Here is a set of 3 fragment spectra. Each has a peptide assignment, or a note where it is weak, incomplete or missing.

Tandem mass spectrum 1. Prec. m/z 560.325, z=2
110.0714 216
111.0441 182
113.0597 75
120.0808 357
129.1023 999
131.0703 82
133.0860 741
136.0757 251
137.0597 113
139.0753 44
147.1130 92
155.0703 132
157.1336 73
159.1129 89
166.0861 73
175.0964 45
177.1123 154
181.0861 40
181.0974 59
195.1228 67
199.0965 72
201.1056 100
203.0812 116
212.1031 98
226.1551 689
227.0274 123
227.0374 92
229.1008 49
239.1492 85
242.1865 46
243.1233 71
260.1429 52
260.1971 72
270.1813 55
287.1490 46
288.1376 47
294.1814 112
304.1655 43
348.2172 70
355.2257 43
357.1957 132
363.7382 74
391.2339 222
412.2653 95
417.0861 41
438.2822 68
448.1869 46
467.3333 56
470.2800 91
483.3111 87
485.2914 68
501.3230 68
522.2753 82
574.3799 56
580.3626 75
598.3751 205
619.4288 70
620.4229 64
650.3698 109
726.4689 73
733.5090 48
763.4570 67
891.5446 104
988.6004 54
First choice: MPKIKMPKF (99%)
Labelled peaks:
166.0861 y1
294.1814 y2
391.2339 y3
522.2753 y4
650.3698 y5
763.4570 y6
891.5446 y7
988.6004 y8
229.1008 b2
357.1957 b3
470.2800 b4
598.3751 b5
580.3626 b5-H2O
201.1056 a2
467.3333 int(PKIK)
485.2914 int(KMPK)
501.3230 int(KIKM)
120.0808 F immonium

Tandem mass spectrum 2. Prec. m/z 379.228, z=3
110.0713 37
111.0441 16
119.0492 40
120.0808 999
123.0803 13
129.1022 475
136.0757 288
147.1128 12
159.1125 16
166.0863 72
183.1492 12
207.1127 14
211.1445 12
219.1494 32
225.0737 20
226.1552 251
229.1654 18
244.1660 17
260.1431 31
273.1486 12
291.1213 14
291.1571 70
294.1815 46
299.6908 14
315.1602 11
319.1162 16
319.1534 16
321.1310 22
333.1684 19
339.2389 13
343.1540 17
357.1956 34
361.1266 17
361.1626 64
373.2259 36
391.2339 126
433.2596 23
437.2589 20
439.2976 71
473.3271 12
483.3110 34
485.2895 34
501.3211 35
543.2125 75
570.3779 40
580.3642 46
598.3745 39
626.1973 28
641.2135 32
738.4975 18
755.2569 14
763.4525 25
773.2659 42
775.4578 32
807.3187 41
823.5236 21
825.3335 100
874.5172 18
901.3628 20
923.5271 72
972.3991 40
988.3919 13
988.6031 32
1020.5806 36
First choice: FPKMKIPKF (98%)
Labelled peaks:
166.0863 y1
294.1815 y2
391.2339 y3
763.4525 y6
988.6031 y8
373.2259 b3
874.5172 y7-NH3
339.2389 int(KIP)
357.1956 int(PKM)
485.2895 int(PKMK)
501.3211 int(KMKI)
598.3745 int(PKMKI)
120.0808 F immonium

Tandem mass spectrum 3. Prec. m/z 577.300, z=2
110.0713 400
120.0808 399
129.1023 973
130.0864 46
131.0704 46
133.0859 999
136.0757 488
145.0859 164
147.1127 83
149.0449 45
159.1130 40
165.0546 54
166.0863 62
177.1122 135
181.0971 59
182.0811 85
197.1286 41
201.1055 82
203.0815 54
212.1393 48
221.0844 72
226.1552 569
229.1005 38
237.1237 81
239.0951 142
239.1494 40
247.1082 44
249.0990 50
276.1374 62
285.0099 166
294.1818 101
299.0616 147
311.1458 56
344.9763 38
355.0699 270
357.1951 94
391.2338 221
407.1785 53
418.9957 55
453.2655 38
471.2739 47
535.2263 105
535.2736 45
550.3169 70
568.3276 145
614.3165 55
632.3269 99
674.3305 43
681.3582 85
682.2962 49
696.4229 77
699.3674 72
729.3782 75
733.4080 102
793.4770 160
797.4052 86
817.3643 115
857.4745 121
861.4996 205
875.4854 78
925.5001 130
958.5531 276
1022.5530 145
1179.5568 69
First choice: MPKM[+15.9949]KMPKF (80%) / MPKMKM[+15.9949]PKF (20%)
Labelled peaks (top candidate):
166.0863 y1
294.1818 y2
391.2338 y3
797.4052 y6
925.5001 y7
1022.5530 y8
229.1005 b2
357.1951 b3
632.3269 b5
733.4080 y6-CH4SO
861.4996 y7-CH4SO
958.5531 y8-CH4SO
568.3276 b5-CH4SO
614.3165 b5-H2O
699.3674 b6-CH4SO
201.1055 a2
120.0808 F immonium

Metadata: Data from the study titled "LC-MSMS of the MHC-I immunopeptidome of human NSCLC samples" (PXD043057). Sample from Homo sapiens. Sample preparation did not include digestion with a protease. Run on orbitrap.